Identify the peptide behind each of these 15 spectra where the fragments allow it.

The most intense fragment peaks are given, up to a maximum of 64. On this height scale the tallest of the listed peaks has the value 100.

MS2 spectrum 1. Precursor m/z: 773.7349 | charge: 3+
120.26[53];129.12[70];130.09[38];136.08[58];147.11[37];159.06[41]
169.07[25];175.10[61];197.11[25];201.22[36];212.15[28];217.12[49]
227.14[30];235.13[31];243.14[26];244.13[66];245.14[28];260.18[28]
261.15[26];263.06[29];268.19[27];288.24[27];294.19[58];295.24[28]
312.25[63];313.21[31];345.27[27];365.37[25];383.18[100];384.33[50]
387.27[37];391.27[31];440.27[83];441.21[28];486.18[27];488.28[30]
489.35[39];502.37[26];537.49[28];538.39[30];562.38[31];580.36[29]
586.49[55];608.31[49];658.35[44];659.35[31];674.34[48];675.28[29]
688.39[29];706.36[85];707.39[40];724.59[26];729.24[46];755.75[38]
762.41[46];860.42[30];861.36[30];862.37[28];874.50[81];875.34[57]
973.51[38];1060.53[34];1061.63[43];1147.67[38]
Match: RTS[Phospho]LPAPGPNTSSVSLWSILR [50%]; or RT[Phospho]SLPAPGPNTSSVSLWSILR [50%]
Localization is not certain.
Ions assigned, taking the likeliest candidate: 383.18 [y3-H2O], 706.36 [b6], 440.27 [b4-H3PO4], 874.50 [y7], 129.12 [a1], 175.10 [y1], 875.34 [y7 isotope], 608.31 [b6-H3PO4], 674.34 [y5], 762.41 [b8-H3PO4], 159.06 [immonium W], 707.39 [b6 isotope], 973.51 [y8], 1147.67 [y10], 1060.53 [y9], 860.42 [b8], 488.28 [y4], 688.39 [b6-H2O], 537.49 [b5-H3PO4 or b11-H3PO4 2+], 441.21 [b4-H3PO4 isotope], 288.24 [y2]

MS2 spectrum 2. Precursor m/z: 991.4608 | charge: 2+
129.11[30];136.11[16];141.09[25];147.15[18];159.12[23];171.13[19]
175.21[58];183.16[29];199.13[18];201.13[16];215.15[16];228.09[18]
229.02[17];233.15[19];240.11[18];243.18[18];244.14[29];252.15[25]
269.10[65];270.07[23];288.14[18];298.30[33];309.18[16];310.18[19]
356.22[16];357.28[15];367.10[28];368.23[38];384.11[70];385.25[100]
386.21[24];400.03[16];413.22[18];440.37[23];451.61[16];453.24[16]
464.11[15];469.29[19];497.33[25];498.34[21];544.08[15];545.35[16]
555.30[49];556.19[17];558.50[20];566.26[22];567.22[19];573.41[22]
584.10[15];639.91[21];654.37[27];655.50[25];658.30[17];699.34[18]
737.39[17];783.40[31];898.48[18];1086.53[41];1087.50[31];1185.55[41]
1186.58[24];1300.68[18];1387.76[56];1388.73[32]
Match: S[Phospho]AQDLSDVSTDEVGIPLR [99%]
Modifications: phosphorylation on S1
Ions assigned: 385.25 [y3], 384.11 [b4-H3PO4], 269.10 [b3-H3PO4], 175.21 [y1], 1387.76 [y13], 555.30 [y5], 1086.53 [y10], 1185.55 [y11], 368.23 [y3-NH3], 1388.73 [y13 isotope], 783.40 [y7], 1087.50 [y10 isotope], 367.10 [b3], 654.37 [y6], 497.33 [b5-H3PO4], 141.09 [b2-H3PO4], 386.21 [y3 isotope], 1186.58 [y11 isotope], 498.34 [y4], 1300.68 [y12], 699.34 [b7-H3PO4], 288.14 [y2], 898.48 [y8], 556.19 [y5 isotope], 464.11 [b4-H2O]

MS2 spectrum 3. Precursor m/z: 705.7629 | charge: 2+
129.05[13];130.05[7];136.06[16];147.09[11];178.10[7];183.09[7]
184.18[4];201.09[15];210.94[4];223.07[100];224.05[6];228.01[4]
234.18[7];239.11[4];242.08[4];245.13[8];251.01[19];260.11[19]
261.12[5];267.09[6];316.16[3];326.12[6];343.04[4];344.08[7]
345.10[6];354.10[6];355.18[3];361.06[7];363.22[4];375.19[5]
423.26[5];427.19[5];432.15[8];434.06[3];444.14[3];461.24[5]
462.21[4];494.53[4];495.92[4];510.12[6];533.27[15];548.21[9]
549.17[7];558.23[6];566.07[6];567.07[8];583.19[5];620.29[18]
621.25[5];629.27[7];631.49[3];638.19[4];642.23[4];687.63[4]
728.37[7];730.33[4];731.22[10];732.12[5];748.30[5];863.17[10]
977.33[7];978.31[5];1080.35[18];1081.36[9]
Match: S[Phospho]YCNDQSTGDIK [50%]; or SY[Phospho]CNDQSTGDIK [50%]
Localization is not certain.
Ions assigned, taking the likeliest candidate: 260.11 [y2], 1080.35 [y10], 620.29 [y6], 136.06 [immonium Y], 533.27 [y5], 129.05 [y1-H2O], 147.09 [y1], 731.22 [y7-NH3], 863.17 [y8], 1081.36 [y10 isotope], 548.21 [b4], 432.15 [y4], 977.33 [y9], 732.12 [y7-NH3 isotope], 375.19 [y3], 621.25 [y6 isotope], 748.30 [y7], 978.31 [y9 isotope], 730.33 [y7-H2O], 242.08 [y2-H2O], 434.06 [b3]

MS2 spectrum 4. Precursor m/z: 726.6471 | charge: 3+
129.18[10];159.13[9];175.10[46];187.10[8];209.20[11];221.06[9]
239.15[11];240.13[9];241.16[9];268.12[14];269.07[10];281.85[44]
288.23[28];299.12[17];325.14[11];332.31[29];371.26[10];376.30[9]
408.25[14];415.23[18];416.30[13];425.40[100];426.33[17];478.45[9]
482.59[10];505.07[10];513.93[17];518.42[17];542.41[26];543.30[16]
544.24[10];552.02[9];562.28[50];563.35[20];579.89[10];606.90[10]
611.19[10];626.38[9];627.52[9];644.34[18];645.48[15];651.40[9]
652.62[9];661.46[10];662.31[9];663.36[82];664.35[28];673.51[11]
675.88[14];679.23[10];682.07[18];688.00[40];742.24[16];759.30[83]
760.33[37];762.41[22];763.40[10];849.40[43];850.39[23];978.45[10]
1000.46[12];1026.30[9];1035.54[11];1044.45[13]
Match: unassigned

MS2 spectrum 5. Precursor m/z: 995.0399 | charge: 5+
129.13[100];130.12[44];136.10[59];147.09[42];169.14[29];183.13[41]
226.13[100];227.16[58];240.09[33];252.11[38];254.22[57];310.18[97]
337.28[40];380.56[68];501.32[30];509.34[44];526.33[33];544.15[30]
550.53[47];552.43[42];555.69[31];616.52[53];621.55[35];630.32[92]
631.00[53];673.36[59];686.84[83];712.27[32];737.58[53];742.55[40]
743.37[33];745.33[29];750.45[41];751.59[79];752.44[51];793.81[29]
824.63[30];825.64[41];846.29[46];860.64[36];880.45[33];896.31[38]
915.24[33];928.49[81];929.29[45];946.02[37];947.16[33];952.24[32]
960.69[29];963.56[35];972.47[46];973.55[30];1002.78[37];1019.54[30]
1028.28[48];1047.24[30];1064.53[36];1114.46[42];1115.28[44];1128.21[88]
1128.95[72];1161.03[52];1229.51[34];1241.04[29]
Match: no confident match

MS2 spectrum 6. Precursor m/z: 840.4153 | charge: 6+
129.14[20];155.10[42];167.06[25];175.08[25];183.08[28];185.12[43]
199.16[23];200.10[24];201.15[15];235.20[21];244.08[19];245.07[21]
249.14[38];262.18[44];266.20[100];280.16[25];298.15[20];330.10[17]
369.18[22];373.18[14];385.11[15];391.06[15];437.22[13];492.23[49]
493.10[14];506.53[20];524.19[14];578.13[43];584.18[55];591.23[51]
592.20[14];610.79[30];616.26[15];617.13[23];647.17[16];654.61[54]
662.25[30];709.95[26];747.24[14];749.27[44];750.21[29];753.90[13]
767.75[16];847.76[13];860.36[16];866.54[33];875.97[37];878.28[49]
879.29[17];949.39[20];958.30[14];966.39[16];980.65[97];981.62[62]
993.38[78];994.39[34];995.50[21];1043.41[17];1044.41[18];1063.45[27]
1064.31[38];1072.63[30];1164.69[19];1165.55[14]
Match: no peptide assigned

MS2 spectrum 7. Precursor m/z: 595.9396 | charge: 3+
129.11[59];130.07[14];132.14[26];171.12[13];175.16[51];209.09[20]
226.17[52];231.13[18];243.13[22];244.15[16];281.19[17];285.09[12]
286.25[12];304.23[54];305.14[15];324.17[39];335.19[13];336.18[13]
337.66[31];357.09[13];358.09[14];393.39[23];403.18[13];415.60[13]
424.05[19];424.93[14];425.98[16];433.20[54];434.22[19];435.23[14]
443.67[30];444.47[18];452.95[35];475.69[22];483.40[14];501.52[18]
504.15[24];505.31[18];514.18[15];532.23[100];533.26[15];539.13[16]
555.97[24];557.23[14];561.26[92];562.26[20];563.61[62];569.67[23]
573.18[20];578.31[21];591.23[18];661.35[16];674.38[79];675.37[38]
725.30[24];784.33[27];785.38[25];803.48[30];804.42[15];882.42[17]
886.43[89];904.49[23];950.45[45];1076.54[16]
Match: RS[Phospho]PTSTGDTELKEER [70%]; or RSPT[Phospho]STGDTELKEER [15%]; or RSPTS[Phospho]TGDTELKEER [10%]
Localization is not certain.
Ions assigned, taking the likeliest candidate: 561.26 [y4], 674.38 [y5], 563.61 [parent-H3PO4 3+], 129.11 [a1], 304.23 [y2], 433.20 [y3], 226.17 [b2-H3PO4], 175.16 [y1], 324.17 [b2], 675.37 [y5 isotope], 452.95 [y7 2+], 337.66 [y5 2+], 803.48 [y6], 504.15 [b4-H2O], 904.49 [y7], 562.26 [y4 isotope], 434.22 [y3 isotope], 591.23 [b5-H2O], 281.19 [y4 2+], 882.42 [b8], 1076.54 [y9], 539.13 [y9 2+], 804.42 [y6 isotope], 483.40 [b9-H2O 2+], 403.18 [b3-H2O]

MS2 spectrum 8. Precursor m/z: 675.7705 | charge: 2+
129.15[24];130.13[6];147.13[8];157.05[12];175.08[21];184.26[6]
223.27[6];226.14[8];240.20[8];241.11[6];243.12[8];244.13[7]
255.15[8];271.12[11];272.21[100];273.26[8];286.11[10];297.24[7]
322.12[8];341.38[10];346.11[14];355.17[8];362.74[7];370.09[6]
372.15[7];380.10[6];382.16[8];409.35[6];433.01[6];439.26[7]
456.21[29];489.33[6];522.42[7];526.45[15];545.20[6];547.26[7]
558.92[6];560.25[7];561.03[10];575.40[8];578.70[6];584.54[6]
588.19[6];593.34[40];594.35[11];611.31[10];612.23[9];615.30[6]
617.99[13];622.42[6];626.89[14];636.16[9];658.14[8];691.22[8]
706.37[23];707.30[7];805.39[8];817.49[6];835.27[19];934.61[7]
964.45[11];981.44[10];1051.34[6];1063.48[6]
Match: GGSSEELHDS[Phospho]PR [99%]
Modifications: phosphorylation on S10
Ions assigned: 272.21 [y2], 593.34 [y5-H3PO4], 456.21 [y4-H3PO4], 706.37 [y6-H3PO4], 175.08 [y1], 835.27 [y7-H3PO4], 526.45 [y9-H3PO4 2+], 626.89 [parent-H3PO4 2+], 157.05 [y1-H2O], 271.12 [b4-H2O], 594.35 [y5-H3PO4 isotope], 964.45 [y8-H3PO4], 981.44 [b10-H3PO4], 341.38 [y3-H3PO4], 575.40 [y9 2+], 255.15 [y2-NH3], 691.22 [y5], 547.26 [b6], 439.26 [y3], 707.30 [y6-H3PO4 isotope], 184.26 [b3-H2O]

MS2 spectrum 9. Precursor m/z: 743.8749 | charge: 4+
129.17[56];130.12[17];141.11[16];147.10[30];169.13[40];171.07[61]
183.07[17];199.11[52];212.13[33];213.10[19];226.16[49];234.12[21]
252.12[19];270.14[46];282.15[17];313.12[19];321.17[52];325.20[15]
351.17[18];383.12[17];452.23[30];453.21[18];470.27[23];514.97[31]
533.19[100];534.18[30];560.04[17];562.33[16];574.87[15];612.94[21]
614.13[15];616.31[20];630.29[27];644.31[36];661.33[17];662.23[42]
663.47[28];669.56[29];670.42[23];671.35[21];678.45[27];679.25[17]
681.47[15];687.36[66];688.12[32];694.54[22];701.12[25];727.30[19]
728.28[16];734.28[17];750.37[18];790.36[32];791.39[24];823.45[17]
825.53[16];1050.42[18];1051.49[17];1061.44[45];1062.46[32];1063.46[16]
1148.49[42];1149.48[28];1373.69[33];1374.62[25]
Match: TPALSPQRPLT[Phospho]TQQPQSGTLKEPDSSK [45%]; or TPALSPQRPLTT[Phospho]QQPQSGTLKEPDSSK [35%]; or TPALS[Phospho]PQRPLTTQQPQSGTLKEPDSSK [15%]
Localization is not certain.
Ions assigned, taking the likeliest candidate: 533.19 [y5], 687.36 [y13 2+ or b13-H3PO4 2+], 171.07 [a2], 129.17 [y1-H2O], 321.17 [y3], 199.11 [b2], 270.14 [b3], 1061.44 [y10 or y19 2+], 1148.49 [y11], 662.23 [y6], 1373.69 [y13], 790.36 [y7], 534.18 [y5 isotope], 147.10 [y1], 452.23 [b5-H2O or y8 2+], 1149.48 [y11 isotope], 678.45 [y13-H2O 2+ or b7-NH3], 1374.62 [y13 isotope], 470.27 [b5], 234.12 [y2], 252.12 [b3-H2O], 823.45 [a8], 383.12 [b4], 574.87 [y11 2+]

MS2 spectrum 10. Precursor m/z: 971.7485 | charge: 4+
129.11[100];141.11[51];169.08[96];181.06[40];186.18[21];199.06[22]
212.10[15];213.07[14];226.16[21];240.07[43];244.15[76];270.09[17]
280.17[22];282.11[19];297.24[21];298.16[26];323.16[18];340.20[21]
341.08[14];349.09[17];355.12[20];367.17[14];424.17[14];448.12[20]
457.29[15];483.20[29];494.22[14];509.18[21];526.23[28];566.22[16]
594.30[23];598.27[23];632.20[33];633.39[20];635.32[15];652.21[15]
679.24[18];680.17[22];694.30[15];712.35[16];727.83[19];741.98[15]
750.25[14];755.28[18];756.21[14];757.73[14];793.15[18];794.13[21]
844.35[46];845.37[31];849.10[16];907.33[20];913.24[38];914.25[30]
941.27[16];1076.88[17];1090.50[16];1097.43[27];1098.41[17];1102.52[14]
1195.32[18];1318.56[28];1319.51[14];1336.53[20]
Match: none found

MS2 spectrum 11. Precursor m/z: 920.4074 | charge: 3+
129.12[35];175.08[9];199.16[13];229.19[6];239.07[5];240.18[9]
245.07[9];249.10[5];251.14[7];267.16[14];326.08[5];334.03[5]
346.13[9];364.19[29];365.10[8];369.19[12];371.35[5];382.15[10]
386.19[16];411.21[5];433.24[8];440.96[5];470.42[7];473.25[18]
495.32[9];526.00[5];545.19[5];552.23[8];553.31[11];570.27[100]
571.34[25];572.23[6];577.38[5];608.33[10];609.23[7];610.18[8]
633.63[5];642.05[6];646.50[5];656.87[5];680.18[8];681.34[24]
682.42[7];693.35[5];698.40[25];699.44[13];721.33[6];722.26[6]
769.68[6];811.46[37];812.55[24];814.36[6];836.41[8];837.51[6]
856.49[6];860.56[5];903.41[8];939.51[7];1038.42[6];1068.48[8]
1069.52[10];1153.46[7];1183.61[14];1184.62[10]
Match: LLHEDLDES[Phospho]DDDVDEKLQPSPNR [99%]
Modifications: phosphorylation on S9
Ions assigned: 570.27 [y5], 811.46 [y7], 364.19 [b3], 698.40 [y6], 571.34 [y5 isotope], 681.34 [y6-NH3], 812.55 [y7 isotope], 473.25 [y4], 386.19 [y3], 1183.61 [y10], 199.16 [a2], 369.19 [y3-NH3], 553.31 [y5-NH3], 608.33 [b5], 1184.62 [y10 isotope], 346.13 [b3-H2O], 175.08 [y1], 365.10 [b3 isotope], 552.23 [y5-H2O], 836.41 [b7], 939.51 [y8], 682.42 [y6-NH3 isotope], 470.42 [y8 2+], 814.36 [y14 2+], 721.33 [b6], 693.35 [a6]

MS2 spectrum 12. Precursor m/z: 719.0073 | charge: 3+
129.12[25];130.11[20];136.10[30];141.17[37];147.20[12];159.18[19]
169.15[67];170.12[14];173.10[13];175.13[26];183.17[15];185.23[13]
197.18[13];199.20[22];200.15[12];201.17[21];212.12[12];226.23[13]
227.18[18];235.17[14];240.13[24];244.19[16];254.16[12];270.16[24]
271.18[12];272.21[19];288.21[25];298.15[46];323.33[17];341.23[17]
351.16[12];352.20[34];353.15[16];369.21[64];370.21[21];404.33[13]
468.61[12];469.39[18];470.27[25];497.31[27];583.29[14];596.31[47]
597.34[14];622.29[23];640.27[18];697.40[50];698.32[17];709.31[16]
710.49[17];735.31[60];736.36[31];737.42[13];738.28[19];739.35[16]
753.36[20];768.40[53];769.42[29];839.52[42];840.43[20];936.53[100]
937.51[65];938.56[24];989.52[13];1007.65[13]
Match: TS[Phospho]PEQDLPAEAPAATVQPPR [85%]; or T[Phospho]SPEQDLPAEAPAATVQPPR [10%]
Localization is not certain.
Modifications: phosphorylation on S2
Ions assigned, taking the likeliest candidate: 936.53 [y9], 937.51 [y9 isotope], 369.21 [y3], 768.40 [y7], 697.40 [y6], 596.31 [y5], 839.52 [y8], 352.20 [y3-NH3], 769.42 [y7 isotope], 497.31 [y4], 175.13 [y1], 370.21 [y3 isotope], 753.36 [b7-H3PO4], 840.43 [y8 isotope], 272.21 [y2], 738.28 [b6], 640.27 [b6-H3PO4], 698.32 [y6 isotope], 709.31 [y14 2+], 597.34 [y5 isotope], 1007.65 [y10], 185.23 [y3 2+], 254.16 [y2-H2O]

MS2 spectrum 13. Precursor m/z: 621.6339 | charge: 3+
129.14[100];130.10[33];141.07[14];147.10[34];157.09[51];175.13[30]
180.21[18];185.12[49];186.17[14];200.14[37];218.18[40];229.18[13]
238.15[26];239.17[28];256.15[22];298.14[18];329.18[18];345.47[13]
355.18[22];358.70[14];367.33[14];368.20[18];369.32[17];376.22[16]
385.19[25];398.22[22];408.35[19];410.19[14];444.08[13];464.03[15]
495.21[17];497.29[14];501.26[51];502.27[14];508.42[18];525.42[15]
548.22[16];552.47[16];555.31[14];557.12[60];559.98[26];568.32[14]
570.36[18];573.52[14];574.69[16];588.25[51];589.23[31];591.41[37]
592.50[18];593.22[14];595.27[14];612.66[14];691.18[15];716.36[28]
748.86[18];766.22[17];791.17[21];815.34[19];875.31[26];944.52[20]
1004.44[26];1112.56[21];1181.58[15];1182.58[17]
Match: SPAEAKS[Phospho]PAEVKSPGEAK [99%]
Modifications: phosphorylation on S7
Ions assigned: 129.14 [y1-H2O], 557.12 [y11 2+], 588.25 [y6], 501.26 [y5], 157.09 [a2], 185.12 [b2], 218.18 [y2], 591.41 [y12-H3PO4 2+], 200.14 [y2-H2O], 147.10 [y1], 716.36 [y7], 238.15 [b3-H2O], 385.19 [b4], 256.15 [b3], 1112.56 [y11], 944.52 [y9], 408.35 [y8 2+], 329.18 [y3-H2O], 508.42 [y10 2+], 1181.58 [y12-H3PO4], 525.42 [b11-H3PO4 2+], 502.27 [y5 isotope], 358.70 [y7 2+]

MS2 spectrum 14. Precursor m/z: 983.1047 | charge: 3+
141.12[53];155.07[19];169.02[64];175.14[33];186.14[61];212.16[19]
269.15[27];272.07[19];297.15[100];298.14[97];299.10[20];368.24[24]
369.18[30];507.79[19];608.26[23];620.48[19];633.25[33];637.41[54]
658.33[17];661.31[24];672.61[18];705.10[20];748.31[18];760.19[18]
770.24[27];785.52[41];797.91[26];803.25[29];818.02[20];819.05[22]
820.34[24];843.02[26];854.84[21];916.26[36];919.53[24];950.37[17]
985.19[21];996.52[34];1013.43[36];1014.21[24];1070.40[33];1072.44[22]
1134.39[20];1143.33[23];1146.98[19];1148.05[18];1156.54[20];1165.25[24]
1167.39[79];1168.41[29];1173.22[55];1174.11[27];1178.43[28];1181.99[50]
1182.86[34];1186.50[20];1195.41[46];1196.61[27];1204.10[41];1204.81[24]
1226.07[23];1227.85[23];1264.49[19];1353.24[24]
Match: unassigned

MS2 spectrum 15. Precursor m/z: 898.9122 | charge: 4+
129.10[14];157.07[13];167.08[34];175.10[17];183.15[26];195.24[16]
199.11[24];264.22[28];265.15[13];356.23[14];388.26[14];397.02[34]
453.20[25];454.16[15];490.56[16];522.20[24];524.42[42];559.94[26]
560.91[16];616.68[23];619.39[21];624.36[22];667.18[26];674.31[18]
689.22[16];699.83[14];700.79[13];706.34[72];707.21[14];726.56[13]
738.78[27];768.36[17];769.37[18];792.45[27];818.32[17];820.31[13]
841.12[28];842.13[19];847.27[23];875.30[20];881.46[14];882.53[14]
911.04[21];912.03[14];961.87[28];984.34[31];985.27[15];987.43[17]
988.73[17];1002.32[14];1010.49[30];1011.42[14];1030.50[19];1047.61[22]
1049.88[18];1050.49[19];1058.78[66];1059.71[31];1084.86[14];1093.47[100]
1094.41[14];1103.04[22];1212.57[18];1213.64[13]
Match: TPSPPEEPS[Phospho]PLPS[Phospho]PTAS[Phospho]PNHTLAPASPAPVRPR [40%]; or TPS[Phospho]PPEEPSPLPS[Phospho]PTAS[Phospho]PNHTLAPASPAPVRPR [30%]; or TPS[Phospho]PPEEPS[Phospho]PLPSPTAS[Phospho]PNHTLAPASPAPVRPR [10%]; or TPSPPEEPS[Phospho]PLPSPT[Phospho]AS[Phospho]PNHTLAPASPAPVRPR [5%]; or other [15%]
Localization is not certain.
Ions assigned, taking the likeliest candidate: 1093.47 [y21-H3PO4 2+], 706.34 [y20 3+], 1058.78 [y20 2+], 524.42 [y10 2+], 397.02 [y7 2+], 984.34 [b9-H2O], 1010.49 [y19 2+], 841.12 [y16 2+], 264.22 [y4 2+], 792.45 [y7], 559.94 [y11 2+], 199.11 [b2], 1047.61 [y10], 624.36 [y5], 911.04 [y18-H3PO4 2+], 1212.57 [b11], 175.10 [y1], 985.27 [b9-H2O isotope], 1002.32 [b9], 157.07 [y1-H2O], 1213.64 [b11 isotope]

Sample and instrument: Species: Mus musculus. The study asks how inhibiting Hsp90 in the spinal cord changes mu-opioid receptor signaling and morphine pain relief in mice. For proteomics, spinal cord lysates from mice treated intrathecally with the Hsp90 inhibitor 17-AAG or with vehicle (3 mice each) were compared by label-free quantitative proteomics. Instrument of acquisition: Orbitrap Fusion Lumos. Fragments were measured at unit resolution, so match them within 0.5 m/z.